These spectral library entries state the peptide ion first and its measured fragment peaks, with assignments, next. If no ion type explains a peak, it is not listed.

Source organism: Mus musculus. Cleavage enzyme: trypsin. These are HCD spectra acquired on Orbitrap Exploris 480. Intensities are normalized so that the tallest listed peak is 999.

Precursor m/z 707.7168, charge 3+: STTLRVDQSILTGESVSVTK
> 907.472 999 y9,
> 988.506 816 b9,
> 806.424 781 y8,
> 1101.587 741 b10,
> 1020.556 651 y10,
> 970.496 483 b9-H2O,
> 620.359 263 y6,
> 749.402 236 y7,
> 1073.594 233 a10,
> 773.416 215 b7,
> 434.261 200 y4,
> 485.750 192 b9-H2O^2+,
> 248.159 167 y2,
> 1002.551 143 y10-H2O,
> 494.758 142 b9^2+,
> 1215.677 137 b11 isotope,
> 1214.670 132 b11,
> 658.378 116 b6,
> 189.088 101 b2,
> 215.140 95 TL internal,
> 1003.539 95 y10-NH3,
> 960.513 93 a9,
> 454.242 86 y9^2+,
> 187.145 77 TL-CO internal,
> 187.109 71 SV internal,
> 958.523 69 y18-NH3^2+,
> 161.092 65 a2,
> 889.466 65 y9-H2O,
> 533.330 64 y5,
> 542.790 64 b10-NH3^2+,
> 159.077 62 TG internal,
> 501.782 59 y10-H2O^2+,
> 559.318 58 b5,
> 1186.685 55 a11
Estimated confidence: confident

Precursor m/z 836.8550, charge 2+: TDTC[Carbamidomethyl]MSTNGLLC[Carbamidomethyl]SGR
> 1064.510 999 y10,
> 1195.554 702 y11,
> 977.485 566 y9,
> 762.392 473 y7,
> 876.438 317 y8,
> 592.289 262 y5,
> 479.206 208 y4,
> 217.080 192 b2,
> 1355.590 190 y12,
> 262.086 159 TC[Carbamidomethyl] internal,
> 175.120 157 y1,
> 319.175 123 y3
Estimated confidence: confident

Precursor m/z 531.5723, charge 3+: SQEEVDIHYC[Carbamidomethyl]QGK
> 792.346 999 y6,
> 216.099 885 b2,
> 453.221 856 y7^2+,
> 655.290 830 y5,
> 680.307 654 y11-H2O^2+,
> 689.315 562 y11^2+,
> 492.224 549 y4,
> 744.828 510 y12-NH3^2+,
> 1020.459 504 y8,
> 510.737 414 y8^2+,
> 396.678 389 y6^2+,
> 560.766 361 y9^2+ isotope,
> 560.269 303 y9^2+
Estimated confidence: confident

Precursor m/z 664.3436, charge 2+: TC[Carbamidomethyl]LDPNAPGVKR
> 838.488 999 y8,
> 262.085 329 b2,
> 953.519 266 y9,
> 1066.597 217 y10,
> 419.749 137 y8^2+,
> 556.355 125 y5,
> 490.196 107 b4,
> 821.454 66 y8-NH3,
> 375.171 60 b3,
> 234.090 52 a2,
> 389.150 50 C[Carbamidomethyl]LD internal,
> 741.437 44 y7,
> 175.119 44 y1,
> 627.394 29 y6,
> 655.344 23 parent-H2O^2+
Estimated confidence: confident